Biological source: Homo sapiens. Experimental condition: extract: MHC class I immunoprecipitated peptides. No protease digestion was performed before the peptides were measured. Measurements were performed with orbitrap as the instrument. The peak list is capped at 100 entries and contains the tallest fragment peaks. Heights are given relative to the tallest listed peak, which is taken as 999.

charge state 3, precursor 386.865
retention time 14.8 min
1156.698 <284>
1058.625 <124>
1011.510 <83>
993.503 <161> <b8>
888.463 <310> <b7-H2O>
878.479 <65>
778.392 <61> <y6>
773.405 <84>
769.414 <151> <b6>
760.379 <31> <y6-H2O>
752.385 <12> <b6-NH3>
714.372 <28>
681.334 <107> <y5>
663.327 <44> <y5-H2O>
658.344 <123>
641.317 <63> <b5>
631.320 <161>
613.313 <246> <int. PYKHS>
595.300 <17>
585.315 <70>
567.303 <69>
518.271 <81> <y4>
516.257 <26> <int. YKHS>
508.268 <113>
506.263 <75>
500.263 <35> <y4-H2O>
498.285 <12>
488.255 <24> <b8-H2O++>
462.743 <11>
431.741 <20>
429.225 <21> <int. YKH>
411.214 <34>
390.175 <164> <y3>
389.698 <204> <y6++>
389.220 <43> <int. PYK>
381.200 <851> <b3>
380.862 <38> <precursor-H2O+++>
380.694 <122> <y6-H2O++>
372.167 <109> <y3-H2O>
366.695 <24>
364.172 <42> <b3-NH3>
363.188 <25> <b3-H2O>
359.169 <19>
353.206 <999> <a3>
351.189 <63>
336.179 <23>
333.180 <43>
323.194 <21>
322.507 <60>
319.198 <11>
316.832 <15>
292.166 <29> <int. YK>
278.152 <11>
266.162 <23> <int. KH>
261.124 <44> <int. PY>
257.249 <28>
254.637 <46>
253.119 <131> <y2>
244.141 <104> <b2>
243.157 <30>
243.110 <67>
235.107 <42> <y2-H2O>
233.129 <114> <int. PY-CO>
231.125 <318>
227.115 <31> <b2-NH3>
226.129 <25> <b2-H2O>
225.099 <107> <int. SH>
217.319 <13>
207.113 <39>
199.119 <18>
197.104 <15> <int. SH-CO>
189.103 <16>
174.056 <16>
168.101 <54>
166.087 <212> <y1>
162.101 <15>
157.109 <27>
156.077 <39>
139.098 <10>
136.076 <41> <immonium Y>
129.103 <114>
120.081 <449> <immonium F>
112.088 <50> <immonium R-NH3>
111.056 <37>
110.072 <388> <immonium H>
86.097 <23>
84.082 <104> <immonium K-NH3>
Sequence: RSHPYKHSF
Certainty: 99%
Other candidates: none in contention
Modifications: none
Molecular formula: C53H75N17O13
Calculated monoisotopic mass: 1157.5730 Da
Backbone bonds with an ion: 7 of 8
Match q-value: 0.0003
Protein's organism: Homo sapiens
Observed mass: 1157.573 Da